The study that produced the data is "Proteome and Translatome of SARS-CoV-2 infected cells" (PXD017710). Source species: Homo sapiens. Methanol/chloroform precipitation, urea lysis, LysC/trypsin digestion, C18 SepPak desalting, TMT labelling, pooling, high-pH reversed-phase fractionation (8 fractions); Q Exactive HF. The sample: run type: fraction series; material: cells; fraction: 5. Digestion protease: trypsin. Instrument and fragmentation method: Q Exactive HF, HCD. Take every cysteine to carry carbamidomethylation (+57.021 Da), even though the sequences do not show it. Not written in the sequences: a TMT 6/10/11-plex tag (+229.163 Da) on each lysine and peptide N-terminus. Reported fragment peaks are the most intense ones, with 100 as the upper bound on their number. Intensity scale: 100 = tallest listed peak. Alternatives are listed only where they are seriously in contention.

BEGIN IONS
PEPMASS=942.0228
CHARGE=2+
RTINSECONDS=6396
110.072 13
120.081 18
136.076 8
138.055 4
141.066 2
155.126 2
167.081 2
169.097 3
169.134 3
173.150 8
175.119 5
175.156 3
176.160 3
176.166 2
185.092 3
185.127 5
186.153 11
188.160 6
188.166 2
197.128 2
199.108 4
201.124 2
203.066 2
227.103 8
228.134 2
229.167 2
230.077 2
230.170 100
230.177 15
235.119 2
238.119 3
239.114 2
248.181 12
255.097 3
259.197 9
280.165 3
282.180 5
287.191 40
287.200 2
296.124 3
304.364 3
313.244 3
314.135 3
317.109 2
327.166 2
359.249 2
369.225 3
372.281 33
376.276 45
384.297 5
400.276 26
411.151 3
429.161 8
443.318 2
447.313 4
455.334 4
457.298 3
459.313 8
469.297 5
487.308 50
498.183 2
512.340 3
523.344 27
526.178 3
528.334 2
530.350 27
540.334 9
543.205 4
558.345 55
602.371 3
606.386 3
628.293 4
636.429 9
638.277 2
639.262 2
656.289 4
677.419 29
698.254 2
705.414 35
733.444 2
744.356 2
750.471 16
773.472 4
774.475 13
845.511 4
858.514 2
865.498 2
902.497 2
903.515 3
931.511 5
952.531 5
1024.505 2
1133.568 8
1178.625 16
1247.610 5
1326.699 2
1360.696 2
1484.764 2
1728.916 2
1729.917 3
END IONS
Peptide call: GISAFPESDNLFK (99%)
Mods: only the fixed ones
Cleavages seen: 11 of 12
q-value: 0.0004
From protein: Ubiquitin-conjugating enzyme E2 C (UBE2C, O00762)
Organism: Homo sapiens
Assignments: 120.08 imm(F) | 199.11 int PE-CO | 201.12 int IS | 203.07 int SD | 227.10 int PE | 228.13 int NL | 230.08 int DN | 230.17 cleaved tag | 259.20 a1 | 287.19 b1 | 296.12 int PES-H2O | 314.14 int PES | 317.11 int SDN | 359.25 y1-NH3 | 372.28 a2 | 376.28 y1 | 400.28 b2 | 429.16 int PESD | 459.31 a3 | 469.30 b3-H2O | 487.31 b3 | 523.34 y2 | 530.35 a4 | 540.33 b4-H2O | 543.21 int PESDN | 558.35 b4 | 636.43 y3 | 656.29 int PESDNL | 677.42 a5 | 705.41 b5 | 733.44 y4-NH3 | 750.47 y4 | 865.50 y5 | 903.52 a7 | 931.51 b7 | 952.53 y6 | 1133.57 b9 | 1178.63 y8 | 1247.61 b10 | 1360.70 b11